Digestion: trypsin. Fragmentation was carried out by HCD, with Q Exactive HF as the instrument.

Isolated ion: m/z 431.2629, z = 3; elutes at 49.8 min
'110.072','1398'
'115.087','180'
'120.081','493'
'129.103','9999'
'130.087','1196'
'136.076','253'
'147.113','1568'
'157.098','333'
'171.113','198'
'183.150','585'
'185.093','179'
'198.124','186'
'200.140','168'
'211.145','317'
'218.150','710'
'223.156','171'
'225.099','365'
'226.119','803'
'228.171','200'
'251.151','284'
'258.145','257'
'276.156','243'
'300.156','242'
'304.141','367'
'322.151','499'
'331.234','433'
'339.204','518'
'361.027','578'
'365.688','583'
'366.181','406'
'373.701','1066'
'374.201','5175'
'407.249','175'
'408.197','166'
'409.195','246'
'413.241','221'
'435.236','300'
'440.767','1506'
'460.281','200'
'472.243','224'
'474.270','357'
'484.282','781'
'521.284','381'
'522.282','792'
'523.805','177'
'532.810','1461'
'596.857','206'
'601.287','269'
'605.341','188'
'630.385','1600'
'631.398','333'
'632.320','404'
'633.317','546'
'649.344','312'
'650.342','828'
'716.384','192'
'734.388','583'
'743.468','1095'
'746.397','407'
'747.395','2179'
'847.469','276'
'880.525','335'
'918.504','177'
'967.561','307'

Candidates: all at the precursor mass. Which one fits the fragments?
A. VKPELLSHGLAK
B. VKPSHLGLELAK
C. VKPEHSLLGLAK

The answer is VKPSHLGLELAK, option B.

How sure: firm, 99%
Annotated peaks: y1-H2O at 129.103, y6 at 630.385, y1 at 147.113, y8^2 at 440.767, y10^2 at 532.810, immonium H at 110.072, y1-NH3 at 130.087, y7 at 743.468, y9^2 at 484.282, y2 at 218.150, int PSH at 322.151, y3 at 331.234, int PSH-H2O at 304.141, y8 at 880.525, b2-NH3 at 211.145, y9 at 967.561, int PSHL at 435.236, int GLE at 300.156, int LGLE at 413.241, y11^2 at 596.857, y4 at 460.281, b2 at 228.171, int PSHLGL at 605.341, y10-H2O^2 at 523.805, y2-H2O at 200.140